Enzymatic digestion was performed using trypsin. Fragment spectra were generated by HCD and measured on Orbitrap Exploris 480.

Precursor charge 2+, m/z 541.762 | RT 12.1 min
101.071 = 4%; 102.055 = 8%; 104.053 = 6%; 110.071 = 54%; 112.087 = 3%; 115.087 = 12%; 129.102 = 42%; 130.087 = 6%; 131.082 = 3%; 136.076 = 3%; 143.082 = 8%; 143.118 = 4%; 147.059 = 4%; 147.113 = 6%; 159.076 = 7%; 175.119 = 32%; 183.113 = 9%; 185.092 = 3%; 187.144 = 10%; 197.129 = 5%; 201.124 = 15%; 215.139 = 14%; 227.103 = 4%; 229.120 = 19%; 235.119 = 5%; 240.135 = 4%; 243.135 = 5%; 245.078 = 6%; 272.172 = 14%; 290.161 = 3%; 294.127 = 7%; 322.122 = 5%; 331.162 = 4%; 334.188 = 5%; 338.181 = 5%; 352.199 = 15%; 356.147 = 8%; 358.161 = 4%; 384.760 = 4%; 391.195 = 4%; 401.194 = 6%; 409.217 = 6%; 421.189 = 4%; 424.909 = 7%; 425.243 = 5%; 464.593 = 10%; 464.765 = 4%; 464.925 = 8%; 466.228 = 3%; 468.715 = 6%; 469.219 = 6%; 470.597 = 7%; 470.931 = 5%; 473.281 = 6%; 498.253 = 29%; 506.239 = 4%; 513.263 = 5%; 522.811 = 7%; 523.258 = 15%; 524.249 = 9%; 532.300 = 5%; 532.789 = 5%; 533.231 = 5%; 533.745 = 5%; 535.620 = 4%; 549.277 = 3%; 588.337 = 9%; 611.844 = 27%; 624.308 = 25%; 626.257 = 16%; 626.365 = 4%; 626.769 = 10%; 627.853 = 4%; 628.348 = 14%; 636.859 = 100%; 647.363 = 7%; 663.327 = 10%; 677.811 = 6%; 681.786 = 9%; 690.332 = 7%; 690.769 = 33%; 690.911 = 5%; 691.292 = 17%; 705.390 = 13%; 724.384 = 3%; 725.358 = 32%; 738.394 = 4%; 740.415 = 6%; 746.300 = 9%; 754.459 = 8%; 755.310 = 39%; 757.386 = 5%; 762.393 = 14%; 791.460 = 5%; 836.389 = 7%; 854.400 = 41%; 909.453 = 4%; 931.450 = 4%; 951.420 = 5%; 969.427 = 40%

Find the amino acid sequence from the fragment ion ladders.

Precursor: m/z 541.762; charge: 2+; neutral mass: 1081.509 Da.

y fragments, read from the C-terminus, starting with one water and one proton (19.018):
y1 175.119: +156.101 = R
y2 338.181: +163.062 = Y
y3 409.217: +71.036 = A
y4 523.258: +114.041 = N
y5 624.308: +101.050 = T
y6 725.358: +101.050 = T
y7 854.400: +129.042 = E
y8 969.427: +115.027 = D
Spacing between the final y ion and MH+: 113.09 = L/I

The b ladder begins at 1.007 (a proton) and is read from the N-terminus:
b2 229.120: +228.113 = possibly D + L/I, or E + V, or M + P (order not shown)
b3 358.161: +129.041 = E

The peptide assignment is LDETTNAYR, for which the calculated mass is 1081.504 Da. The ladders do not distinguish L from I.

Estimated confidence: near certain, 99%
Ion assignments: 102.055 is Imm-E | 112.087 is Imm-R-NH3 | 136.076 is Imm-Y | 175.119 is y1 | 201.124 is a2 | 229.120 is b2 | 338.181 is y2 | 358.161 is b3 | 409.217 is y3 | 506.239 is y4-NH3 | 523.258 is y4 | 624.308 is y5 | 725.358 is y6 | 836.389 is y7-H2O | 854.400 is y7 | 951.420 is y8-H2O | 969.427 is y8